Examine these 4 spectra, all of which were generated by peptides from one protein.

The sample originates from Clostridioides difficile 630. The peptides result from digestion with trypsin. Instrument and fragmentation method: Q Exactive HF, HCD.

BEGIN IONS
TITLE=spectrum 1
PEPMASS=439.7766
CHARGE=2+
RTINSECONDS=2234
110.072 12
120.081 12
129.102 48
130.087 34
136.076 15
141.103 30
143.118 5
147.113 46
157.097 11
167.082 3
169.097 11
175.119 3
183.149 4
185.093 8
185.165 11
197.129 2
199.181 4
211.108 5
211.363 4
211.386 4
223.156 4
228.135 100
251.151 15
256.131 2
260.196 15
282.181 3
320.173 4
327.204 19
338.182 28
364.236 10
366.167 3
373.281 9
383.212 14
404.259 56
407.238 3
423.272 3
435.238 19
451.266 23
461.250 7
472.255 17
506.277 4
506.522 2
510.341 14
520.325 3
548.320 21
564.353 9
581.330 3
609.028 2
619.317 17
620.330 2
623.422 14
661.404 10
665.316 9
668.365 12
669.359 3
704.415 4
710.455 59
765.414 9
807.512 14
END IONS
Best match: APSLHIIK (very strong)
Peak labels: imm. H 110.072; y1-H2O 129.102; y1-NH3 130.087; a2 141.103; y1 147.113; internal-PS-CO 157.097; internal-PS-H2O 167.082; b2 169.097; internal-PS 185.093; internal-LH-CO 223.156; a3 228.135; internal-LH 251.151; b3 256.131; y2 260.196; internal-SLH-H2O 320.173; internal-SLH 338.182; internal-LHI 364.236; y3 373.281; y7++ 404.259; internal-PSLH 435.238; internal-SLHI 451.266; b5 506.277; y4 510.341; internal-PSLHI 548.320; y5 623.422; internal-PSLHII 661.404; y6 710.455; y7 807.512

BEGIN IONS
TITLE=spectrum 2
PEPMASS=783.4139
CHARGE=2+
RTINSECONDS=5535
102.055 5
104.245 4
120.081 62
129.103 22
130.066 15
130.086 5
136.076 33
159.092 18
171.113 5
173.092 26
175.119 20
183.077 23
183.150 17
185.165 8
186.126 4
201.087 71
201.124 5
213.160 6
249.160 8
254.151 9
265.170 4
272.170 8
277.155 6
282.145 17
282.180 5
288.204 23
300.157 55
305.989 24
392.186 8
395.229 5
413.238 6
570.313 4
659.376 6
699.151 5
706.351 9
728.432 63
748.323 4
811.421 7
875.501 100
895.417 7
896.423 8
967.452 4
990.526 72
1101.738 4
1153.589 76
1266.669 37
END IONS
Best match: EAVLYDFPLTEIR (very strong)
Peak labels: a1 102.055; imm. F 120.081; imm. Y 136.076; internal-AV 171.113; a2 173.092; y1 175.119; b2-H2O 183.077; internal-VL-CO 185.165; b2 201.087; internal-VL 213.160; internal-LY-CO 249.160; internal-LY 277.155; b3-H2O 282.145; y2 288.204; b3 300.157; b4-H2O 395.229; b4 413.238; y6 728.432; y7 875.501; y8 990.526; y9 1153.589; y10 1266.669

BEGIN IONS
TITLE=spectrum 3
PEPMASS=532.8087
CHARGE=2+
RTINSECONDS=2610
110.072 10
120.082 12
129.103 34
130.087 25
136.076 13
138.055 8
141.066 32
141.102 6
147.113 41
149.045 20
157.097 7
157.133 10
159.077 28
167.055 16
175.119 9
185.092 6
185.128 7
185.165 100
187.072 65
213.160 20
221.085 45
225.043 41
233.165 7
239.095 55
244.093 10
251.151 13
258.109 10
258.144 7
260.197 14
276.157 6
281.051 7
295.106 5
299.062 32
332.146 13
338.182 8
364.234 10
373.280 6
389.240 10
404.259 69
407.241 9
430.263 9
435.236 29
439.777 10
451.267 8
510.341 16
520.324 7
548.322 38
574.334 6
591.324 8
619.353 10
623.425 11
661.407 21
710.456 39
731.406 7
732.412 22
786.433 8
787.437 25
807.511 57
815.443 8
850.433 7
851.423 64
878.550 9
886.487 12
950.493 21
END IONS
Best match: AN[Deamidated]APSLHIIK (very strong)
Peak labels: imm. H 110.072; y1-H2O 129.103; y1-NH3 130.087; y1 147.113; a2 159.077; b2 187.072; b3 258.109; y2 260.197; internal-SLH 338.182; internal-LHI 364.234; y3 373.280; y7++ 404.259; internal-PSLH 435.236; y8++ 439.777; internal-SLHI 451.267; y4 510.341; internal-PSLHI 548.322; y5 623.425; internal-PSLHII 661.407; y6 710.456; y7 807.511; y8 878.550

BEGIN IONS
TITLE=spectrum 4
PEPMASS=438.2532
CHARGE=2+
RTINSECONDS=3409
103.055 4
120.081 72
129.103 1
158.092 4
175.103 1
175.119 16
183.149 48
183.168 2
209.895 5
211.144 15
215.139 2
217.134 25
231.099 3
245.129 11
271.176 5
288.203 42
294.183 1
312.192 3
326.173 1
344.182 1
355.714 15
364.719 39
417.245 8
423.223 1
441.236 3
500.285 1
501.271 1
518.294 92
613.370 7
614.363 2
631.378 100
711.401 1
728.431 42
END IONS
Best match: FPLTEIR (very strong)
Peak labels: imm. F 120.081; y1-NH3 158.092; y1 175.119; internal-PL-CO 183.149; internal-PL 211.144; internal-LT 215.139; a2 217.134; internal-TE 231.099; b2 245.129; y2-NH3 271.176; y2 288.203; internal-PLT-H2O 294.183; internal-PLT 312.192; internal-LTE-H2O 326.173; internal-LTE 344.182; y6-H2O++ 355.714; y6++ 364.719; y3 417.245; internal-PLTE 441.236; y4-H2O 500.285; y4-NH3 501.271; y4 518.294; y5-H2O 613.370; y5 631.378; y6-NH3 711.401; y6 728.431

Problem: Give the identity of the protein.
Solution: Stage IV sporulation protein A (spoIVA, Q182W3).

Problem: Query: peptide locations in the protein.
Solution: EAVLYDFPLTEIR (229-241), FPLTEIR (235-241), ANAPSLHIIK (394-403), APSLHIIK (396-403).

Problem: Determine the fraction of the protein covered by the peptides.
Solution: Coverage = 23/491 residues = 5%.